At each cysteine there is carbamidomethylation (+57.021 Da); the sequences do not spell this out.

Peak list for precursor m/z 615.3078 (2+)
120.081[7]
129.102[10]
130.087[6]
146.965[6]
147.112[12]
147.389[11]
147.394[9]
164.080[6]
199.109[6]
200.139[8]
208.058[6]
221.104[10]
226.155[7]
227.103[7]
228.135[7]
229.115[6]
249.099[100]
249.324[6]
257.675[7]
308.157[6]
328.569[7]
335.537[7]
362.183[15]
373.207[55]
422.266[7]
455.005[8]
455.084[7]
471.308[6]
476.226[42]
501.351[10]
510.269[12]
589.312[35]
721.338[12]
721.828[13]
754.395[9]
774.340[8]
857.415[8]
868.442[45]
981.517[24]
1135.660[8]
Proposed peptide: [Gln->pyro-Glu]-QHLNIMHPEK
ID confidence: 99%
Calculated mass: 1228.6023 Da | Error: -1.0 ppm | Intensity explained: 71% | Cleavages seen: 7 of 9 | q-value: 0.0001 | Species: Trichoplusia ni | Precursor neutral mass: 1228.601 Da | Order not fixed by the main ion series: Q1-H2, P8-E9
Identified fragments: [(249.099, "b2+"), (373.207, "y3+"), (868.442, "y7+"), (476.226, "b4+"), (589.312, "b5+"), (981.517, "y8+"), (362.183, "b3+"), (510.269, "y4+"), (147.112, "y1+"), (221.104, "a2+"), (129.102, "y1-H2O+"), (754.395, "y6+"), (200.139, "internal LN-CO"), (857.415, "b7+"), (227.103, "internal PE"), (228.135, "internal LN"), (130.087, "y1-NH3+"), (199.109, "internal PE-CO")]

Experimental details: Organisms in this study: Spodoptera frugiperda and Trichoplusia ni. Recorded for this sample: strain: High Five; material: cells; extract: tryptic peptides, high pH reversed-phase prefractionated; method: MaxQuant Andromeda peak list, HCD FTMS. Digestion enzyme: trypsin. Peaks come from MaxQuant's processed lists, in which most multiply charged fragments are given as 1+.